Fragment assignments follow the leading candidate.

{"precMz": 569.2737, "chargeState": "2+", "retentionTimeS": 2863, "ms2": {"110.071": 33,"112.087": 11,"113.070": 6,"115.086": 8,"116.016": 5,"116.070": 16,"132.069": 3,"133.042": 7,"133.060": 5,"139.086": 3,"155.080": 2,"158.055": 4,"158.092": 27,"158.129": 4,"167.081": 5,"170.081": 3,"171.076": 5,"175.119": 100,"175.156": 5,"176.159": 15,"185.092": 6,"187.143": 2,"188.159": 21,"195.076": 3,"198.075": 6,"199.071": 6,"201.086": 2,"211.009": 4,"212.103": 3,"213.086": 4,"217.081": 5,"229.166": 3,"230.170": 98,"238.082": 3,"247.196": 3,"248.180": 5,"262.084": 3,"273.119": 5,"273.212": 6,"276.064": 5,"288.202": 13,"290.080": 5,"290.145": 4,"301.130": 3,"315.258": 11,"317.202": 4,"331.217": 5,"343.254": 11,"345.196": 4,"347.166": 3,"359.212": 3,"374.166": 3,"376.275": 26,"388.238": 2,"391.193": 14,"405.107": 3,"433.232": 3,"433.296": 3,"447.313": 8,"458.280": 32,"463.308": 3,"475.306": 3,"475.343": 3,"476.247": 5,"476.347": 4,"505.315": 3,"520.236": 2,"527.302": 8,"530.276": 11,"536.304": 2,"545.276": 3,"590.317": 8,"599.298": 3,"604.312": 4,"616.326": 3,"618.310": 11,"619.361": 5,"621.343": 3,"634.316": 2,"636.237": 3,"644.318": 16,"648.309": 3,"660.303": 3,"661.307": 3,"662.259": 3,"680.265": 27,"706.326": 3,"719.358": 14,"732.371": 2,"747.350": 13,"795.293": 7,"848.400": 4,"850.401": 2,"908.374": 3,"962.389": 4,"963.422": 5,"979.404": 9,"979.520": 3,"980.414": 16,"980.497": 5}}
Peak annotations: 175.119 -> y(1) +R; 290.145 -> y(2) +D; 391.193 -> y(3) +T; 520.236 -> y(4) +E; 680.265 -> y(5) +C(cam); 795.293 -> y(6) +D; 343.254 -> b(1) +(tmt)-L; 458.280 -> b(2) +D; 618.310 -> b(3) +C(cam); 747.350 -> b(4) +E; 848.400 -> b(5) +T; 963.422 -> b(6) +D; 158.092 -> y(1)-NH3; 273.119 -> y(2)-NH3; 374.166 -> y(3)-NH3; 662.259 -> y(5)-H2O; 315.258 -> a(1); 590.317 -> a(3); 719.358 -> a(4); 405.107 -> internal DC(cam)E; 112.087 -> immonium R-NH3; 133.042 -> immonium C(cam); 230.170 -> tag ion
Assignment: (tmt)-LDC(cam)ETDR
Probability correct: 0.99
Theoretical neutral mass: 1136.5335 Da
Precursor mass error: -0.6 ppm
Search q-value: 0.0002
Protein match: Ras-related protein Rab-12 (RAB12, Q6IQ22)
Location: 157-163
Species: Homo sapiens

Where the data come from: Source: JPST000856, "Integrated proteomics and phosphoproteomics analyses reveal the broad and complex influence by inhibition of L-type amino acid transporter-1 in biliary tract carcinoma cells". Sample organism: Homo sapiens. The sample: strain: KKU-213; material: biliary tract cancer cells; extract: whole proteome. Digestion enzyme: trypsin. Source instrument: Q Exactive.